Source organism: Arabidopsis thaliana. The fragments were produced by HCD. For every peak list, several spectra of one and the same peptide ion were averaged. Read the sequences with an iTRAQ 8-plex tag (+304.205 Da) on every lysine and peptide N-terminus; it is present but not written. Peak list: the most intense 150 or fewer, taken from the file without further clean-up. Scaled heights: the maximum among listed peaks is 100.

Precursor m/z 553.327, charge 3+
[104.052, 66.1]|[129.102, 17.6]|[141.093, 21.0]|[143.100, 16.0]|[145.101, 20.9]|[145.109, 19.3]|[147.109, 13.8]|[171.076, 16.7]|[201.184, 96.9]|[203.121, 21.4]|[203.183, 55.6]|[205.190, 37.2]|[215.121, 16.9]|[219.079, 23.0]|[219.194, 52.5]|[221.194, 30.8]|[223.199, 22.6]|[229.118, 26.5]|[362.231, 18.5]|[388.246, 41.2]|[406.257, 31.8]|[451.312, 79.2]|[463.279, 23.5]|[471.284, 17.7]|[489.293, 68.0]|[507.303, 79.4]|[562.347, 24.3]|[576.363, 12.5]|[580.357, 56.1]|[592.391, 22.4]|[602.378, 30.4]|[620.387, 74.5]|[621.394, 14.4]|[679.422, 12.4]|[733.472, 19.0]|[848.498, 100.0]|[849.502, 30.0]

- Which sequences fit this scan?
  TTLLDMVEK
Certainty: 99%

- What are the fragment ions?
  y(1) = 451.312, y(2) = 580.357, y(3) = 679.422, b(1) = 406.257, b(2) = 507.303, b(3) = 620.387, b(4) = 733.472, b(5) = 848.498, y(2)-H2O = 562.347, b(2)-H2O = 489.293, b(3)-H2O = 602.378, a(3) = 592.391, LD internal = 229.118, imm M = 104.052, b(3) 13C = 621.394, b(5) 13C = 849.502